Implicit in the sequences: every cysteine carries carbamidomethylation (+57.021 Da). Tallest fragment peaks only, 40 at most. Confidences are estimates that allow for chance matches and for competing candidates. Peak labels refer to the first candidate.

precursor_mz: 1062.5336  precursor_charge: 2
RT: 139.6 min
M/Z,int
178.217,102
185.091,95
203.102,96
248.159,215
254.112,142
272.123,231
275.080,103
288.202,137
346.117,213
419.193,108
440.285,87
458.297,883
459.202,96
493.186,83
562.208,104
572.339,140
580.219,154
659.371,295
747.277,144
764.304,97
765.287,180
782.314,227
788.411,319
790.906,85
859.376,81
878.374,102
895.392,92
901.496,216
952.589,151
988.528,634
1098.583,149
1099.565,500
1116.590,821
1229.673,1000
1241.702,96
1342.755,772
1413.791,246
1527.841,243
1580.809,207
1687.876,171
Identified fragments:
248.159 → y2 +TK
458.297 → y4 +PL
572.339 → y5 +N
659.371 → y6 +S
788.411 → y7 +E
901.496 → y8 +L
988.528 → y9 +S
1116.590 → y10 +Q
1229.673 → y11 +I
1342.755 → y12 +L
1413.791 → y13 +A
1527.841 → y14 +N
1687.876 → y15 +C
203.102 → b2 +TT
782.314 → b7
895.392 → b8 +L
440.285 → y4-H2O
1098.583 → y10-H2O
1099.565 → y10-NH3
185.091 → b2-H2O
272.123 → b3-H2O
419.193 → b4-H2O
764.304 → b7-H2O
765.287 → b7-NH3
878.374 → b8-NH3
275.080 → internal CN
346.117 → internal CNA
459.202 → internal CNAL
493.186 → internal FCNA
Sequence: TTSFCNALIQSLESNPLTK
ID confidence: 99%
Mods: only the fixed ones
Calculated mass: 2123.0569 Da
Share of listed intensity explained: 86%
Bonds covered: 14 of 18
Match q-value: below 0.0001
Source protein: Retinal-specific phospholipid-transporting ATPase ABCA4 (ABCA4, P78363)
Residues: 366-384
Measured neutral mass: 2123.053 Da
Order taken from the database: S3-F4, P16-L17, T18-K19

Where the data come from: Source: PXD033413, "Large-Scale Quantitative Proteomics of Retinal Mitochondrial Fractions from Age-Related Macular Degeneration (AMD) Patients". The sample comes from Homo sapiens. Recorded for this sample: material: retinal pigment epithelium, organelle-enriched fraction; clinical group: no AMD (Minnesota Grading System stage 1). Proteolysis was carried out with trypsin. The spectra were recorded on Orbitrap Fusion Lumos.